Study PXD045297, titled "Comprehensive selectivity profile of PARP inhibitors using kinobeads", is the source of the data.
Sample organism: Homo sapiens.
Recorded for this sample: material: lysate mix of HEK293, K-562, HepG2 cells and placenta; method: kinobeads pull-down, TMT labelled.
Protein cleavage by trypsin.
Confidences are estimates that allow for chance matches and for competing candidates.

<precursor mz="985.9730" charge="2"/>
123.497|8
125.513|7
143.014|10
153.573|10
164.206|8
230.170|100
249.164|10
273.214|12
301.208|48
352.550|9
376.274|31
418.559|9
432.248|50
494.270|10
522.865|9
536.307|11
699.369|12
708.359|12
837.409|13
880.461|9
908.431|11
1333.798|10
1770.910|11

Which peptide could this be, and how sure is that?
1) (+229.16)-AMFEEAYSNYC(+57.02)K(+229.16)	very strong

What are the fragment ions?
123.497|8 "?"
125.513|7 "?"
143.014|10 "?"
153.573|10 "?"
164.206|8 "?"
230.170|100 "cleaved tag"
249.164|10 "?"
273.214|12 "a1+"
301.208|48 "b1+"
352.550|9 "?"
376.274|31 "y1+"
418.559|9 "?"
432.248|50 "b2+"
494.270|10 "?"
522.865|9 "?"
536.307|11 "y2+"
699.369|12 "y3+"
708.359|12 "b4+"
837.409|13 "b5+"
880.461|9 "?"
908.431|11 "b6+"
1333.798|10 "?"
1770.910|11 "?"

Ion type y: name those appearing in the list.
y1, y2 and y3.